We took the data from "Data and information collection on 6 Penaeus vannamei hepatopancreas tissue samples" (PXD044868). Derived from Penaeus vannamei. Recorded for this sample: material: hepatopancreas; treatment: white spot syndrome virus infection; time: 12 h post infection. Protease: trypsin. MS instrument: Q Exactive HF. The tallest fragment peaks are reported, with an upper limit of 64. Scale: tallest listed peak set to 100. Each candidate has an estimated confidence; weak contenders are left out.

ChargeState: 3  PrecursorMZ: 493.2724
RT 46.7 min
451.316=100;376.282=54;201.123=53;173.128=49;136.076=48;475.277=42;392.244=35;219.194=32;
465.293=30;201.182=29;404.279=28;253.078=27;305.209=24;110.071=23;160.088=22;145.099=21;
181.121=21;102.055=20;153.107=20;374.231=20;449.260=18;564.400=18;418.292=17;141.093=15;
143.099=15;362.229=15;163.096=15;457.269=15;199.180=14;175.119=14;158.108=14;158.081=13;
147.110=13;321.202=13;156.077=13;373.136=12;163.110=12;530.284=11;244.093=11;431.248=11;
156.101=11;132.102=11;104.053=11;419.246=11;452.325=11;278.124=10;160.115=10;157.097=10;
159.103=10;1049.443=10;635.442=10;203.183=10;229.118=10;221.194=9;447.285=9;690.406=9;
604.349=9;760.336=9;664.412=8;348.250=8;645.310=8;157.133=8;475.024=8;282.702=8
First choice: DLNEELEALK(itraq8) - 0.40
Neutral mass: 1476.795 Da
Marked peaks: 102.055 imm E; 201.123 a2; 229.118 b2; 282.702 y2 2+; 305.209 whole tag; 374.231 y4-NH3 2+; 451.316 y1; 564.400 y2; 635.442 y3